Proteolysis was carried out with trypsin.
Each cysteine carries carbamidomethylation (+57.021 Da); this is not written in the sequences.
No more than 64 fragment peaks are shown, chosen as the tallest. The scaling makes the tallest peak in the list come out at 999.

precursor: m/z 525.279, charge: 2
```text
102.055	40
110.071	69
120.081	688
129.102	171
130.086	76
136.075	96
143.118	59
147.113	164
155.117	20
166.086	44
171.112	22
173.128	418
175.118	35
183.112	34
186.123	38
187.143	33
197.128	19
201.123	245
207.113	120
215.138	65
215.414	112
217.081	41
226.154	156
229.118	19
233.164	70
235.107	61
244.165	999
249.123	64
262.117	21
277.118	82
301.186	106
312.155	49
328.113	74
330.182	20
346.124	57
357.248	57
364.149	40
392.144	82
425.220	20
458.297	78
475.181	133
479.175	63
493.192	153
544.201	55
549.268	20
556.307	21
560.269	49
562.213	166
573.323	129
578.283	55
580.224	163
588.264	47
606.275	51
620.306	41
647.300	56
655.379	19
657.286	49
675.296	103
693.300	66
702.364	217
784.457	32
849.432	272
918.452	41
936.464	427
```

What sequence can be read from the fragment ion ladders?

The precursor ion (m/z 525.279, charge 2+) has a neutral mass of 1048.543 Da.

y-ion series, C-terminus onward, starting at 19.018 (water plus a proton):
y1 147.113: +128.095 = K
y2 244.165: +97.052 = P
y3 357.248: +113.083 = L/I
y4 458.297: +101.049 = T
y5 573.323: +115.026 = D
y6 702.364: +129.041 = E
y7 849.432: +147.068 = F
y8 936.464: +87.032 = S
From the final y ion to the whole peptide (MH+): 113.09 = L/I

For the b series, read from the N-terminus and start from a proton (1.007):
b2 201.123: +200.116 = a gap (could be L/I + S, or T + V, in either order)
b ion 693.300: +492.177 = a gap of unknown composition
From the last b ion to the whole peptide (MH+, less water): 338.24 = a gap of unknown composition

It matches ISFEDTIPK, which is 1048.544 Da by calculation. Caveat: nothing in these steps tells L from I.

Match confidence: 99%
Labelled peaks: imm(E) at 102.055 | imm(F) at 120.081 | y1-H2O at 129.102 | y1-NH3 at 130.086 | y1 at 147.113 | a2 at 173.128 | b2-H2O at 183.112 | internal TI-CO at 187.143 | internal TI-H2O at 197.128 | b2 at 201.123 | internal SF-CO at 207.113 | internal TI at 215.138 | internal DT at 217.081 | y2-H2O at 226.154 | internal SF at 235.107 | y2 at 244.165 | internal FE-CO at 249.123 | internal FE at 277.118 | internal EDT-H2O at 328.113 | b3-H2O at 330.182 | internal EDT at 346.124 | y3 at 357.248 | internal SFE at 364.149 | internal FED at 392.144 | y7^2+ at 425.220 | y4 at 458.297 | internal SFED at 479.175 | internal FEDT at 493.192 | y5 at 573.323 | b6-H2O at 675.296 | b6 at 693.300 | y6 at 702.364 | y7 at 849.432 | y8-H2O at 918.452 | y8 at 936.464